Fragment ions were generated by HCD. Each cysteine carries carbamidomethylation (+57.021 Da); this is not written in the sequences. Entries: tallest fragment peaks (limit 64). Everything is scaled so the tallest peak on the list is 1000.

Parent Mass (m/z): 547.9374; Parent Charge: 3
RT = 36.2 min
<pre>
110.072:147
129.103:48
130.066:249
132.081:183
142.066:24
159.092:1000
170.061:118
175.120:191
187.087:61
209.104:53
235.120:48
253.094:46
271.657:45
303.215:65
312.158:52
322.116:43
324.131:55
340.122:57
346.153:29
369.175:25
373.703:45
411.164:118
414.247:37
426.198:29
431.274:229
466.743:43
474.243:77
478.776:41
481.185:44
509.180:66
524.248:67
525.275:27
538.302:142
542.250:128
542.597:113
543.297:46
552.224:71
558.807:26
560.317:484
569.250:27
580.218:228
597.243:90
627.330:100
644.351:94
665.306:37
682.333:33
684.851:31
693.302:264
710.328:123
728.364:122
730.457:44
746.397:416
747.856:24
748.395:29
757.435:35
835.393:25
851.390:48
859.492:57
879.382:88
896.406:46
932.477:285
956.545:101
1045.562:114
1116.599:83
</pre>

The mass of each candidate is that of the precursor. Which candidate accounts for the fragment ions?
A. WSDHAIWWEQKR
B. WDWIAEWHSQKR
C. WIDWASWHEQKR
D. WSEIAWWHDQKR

A, i.e. WSDHAIWWEQKR. Number of matched b and y ions: 17 for A, 4 for B, 5 for C and 5 for D.

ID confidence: 0.99
Ions assigned: 110.072 = Imm-H, 159.092 = Imm-W, 175.120 = y1, 209.104 = internal HA, 253.094 = internal DH, 271.657 = y4-H2O 2+, 303.215 = y2, 324.131 = internal DHA, 373.703 = y5 2+, 411.164 = internal SDHA, 414.247 = y3-NH3, 431.274 = y3, 466.743 = y6 2+, 558.807 = y8 2+, 560.317 = y4, 569.250 = a5, 597.243 = b5, 627.330 = y9 2+, 682.333 = a6, 684.851 = y10 2+, 710.328 = b6, 728.364 = y11 2+, 746.397 = y5, 896.406 = b7, 932.477 = y6, 1045.562 = y7, 1116.599 = y8